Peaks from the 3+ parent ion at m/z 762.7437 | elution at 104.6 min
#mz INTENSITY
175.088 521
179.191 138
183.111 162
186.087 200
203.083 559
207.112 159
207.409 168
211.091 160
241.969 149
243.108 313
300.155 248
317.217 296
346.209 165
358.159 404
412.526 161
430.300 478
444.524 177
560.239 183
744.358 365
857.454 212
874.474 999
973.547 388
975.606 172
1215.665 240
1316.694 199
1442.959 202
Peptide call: AMLEDIAILTGGQVISEDLGIK (90%)
Formula: C100H172N24O34S
Monoisotopic mass: 2285.2188 Da
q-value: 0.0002
Organism: Nitrospira moscoviensis
Order not shown by the fragments: A1-M2, L3-D5, I6-A7, G11-Q13, I15-D18, G20-K22
What each peak is:
| m/z | ion |
|---|---|
| 175.088 | a2 |
| 186.087 | int. GQ |
| 203.083 | b2 |
| 243.108 | int. GGQ |
| 300.155 | int. DIA |
| 317.217 | y3 |
| 358.159 | int. LED |
| 430.300 | y4 |
| 560.239 | b5 |
| 744.358 | b7 |
| 857.454 | b8 |
| 874.474 | y8 |
| 973.547 | y9 |
| 1215.665 | y12 |
| 1316.694 | y13 |

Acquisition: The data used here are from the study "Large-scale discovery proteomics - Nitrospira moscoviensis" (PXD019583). Derived from Nitrospira moscoviensis. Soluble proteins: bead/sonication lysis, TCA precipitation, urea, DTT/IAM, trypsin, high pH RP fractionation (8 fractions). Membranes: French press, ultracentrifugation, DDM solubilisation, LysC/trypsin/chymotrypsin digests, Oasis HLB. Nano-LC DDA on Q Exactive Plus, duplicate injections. Sample conditions: run type: fraction series; strain: M-1; genome: NZ_CP011801.1; material: cells; medium: NOB mineral salts medium with nitrite; setting: membrane bioreactor, steady state; extract: soluble protein fraction, high pH reversed-phase fractionated; fraction: high pH fraction 5. Enzymatic digestion was performed using trypsin.